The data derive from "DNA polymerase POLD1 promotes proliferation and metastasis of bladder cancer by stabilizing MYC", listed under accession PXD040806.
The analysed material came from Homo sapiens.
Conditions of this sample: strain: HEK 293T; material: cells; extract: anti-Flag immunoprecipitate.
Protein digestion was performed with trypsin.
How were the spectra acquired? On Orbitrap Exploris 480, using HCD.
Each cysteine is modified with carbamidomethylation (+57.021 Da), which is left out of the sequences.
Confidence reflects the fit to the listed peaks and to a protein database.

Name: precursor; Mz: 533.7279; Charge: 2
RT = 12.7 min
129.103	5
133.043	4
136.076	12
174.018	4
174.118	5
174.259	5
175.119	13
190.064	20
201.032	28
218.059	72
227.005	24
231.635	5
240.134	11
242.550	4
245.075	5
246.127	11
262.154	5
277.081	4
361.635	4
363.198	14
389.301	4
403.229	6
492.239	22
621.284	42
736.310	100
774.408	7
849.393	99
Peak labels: immonium C(cam) 133.043, y1 175.119, a2 190.064, b2 218.059, internal DE 245.075, y2 262.154, y3 363.198, y4 492.239, y5 621.284, y6 736.310, y7 849.393
Peptide call: GCLDEETSR, probability 0.99
Elemental formula: C40H67N13O19S
Monoisotopic mass: 1065.4397 Da
Error: +1.5 ppm
Matched intensity: 74%
Bonds covered: 7 of 8
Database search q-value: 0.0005
Order not fixed by the main ion series: G1-C2